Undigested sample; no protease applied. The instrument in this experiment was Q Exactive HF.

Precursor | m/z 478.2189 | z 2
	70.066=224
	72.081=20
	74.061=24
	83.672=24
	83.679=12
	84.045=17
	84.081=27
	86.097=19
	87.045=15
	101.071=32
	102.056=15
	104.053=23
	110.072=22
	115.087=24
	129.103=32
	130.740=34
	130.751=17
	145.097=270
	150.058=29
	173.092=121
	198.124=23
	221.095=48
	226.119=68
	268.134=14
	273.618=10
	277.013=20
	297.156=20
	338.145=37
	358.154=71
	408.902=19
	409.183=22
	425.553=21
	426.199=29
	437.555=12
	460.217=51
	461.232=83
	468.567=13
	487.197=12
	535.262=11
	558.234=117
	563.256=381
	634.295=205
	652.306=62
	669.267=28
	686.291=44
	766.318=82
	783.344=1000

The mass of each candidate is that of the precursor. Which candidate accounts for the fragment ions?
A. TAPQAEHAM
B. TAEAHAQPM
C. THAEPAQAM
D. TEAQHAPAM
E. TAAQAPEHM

Answer: A
b and y ions matched: 8 for A, 3 for B, 2 for C, 2 for D and 3 for E.

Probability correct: 99%
Fragment matches: 783.344 -> y7, 563.256 -> internal-PQAEH, 145.097 -> a2, 70.066 -> P immonium, 634.295 -> internal-PQAEHA, 173.092 -> b2, 558.234 -> y5, 766.318 -> y7-NH3, 358.154 -> y3, 226.119 -> internal-PQ, 221.095 -> y2, 686.291 -> y6, 338.145 -> internal-AEH, 101.071 -> Q immonium, 150.058 -> y1, 426.199 -> internal-PQAE, 669.267 -> y6-NH3, 74.061 -> a1, 198.124 -> internal-PQ-CO, 104.053 -> M immonium, 110.072 -> H immonium, 409.183 -> internal-AEHA, 297.156 -> internal-APQ, 84.045 -> E-H2O immonium, 102.056 -> E immonium, 487.197 -> y4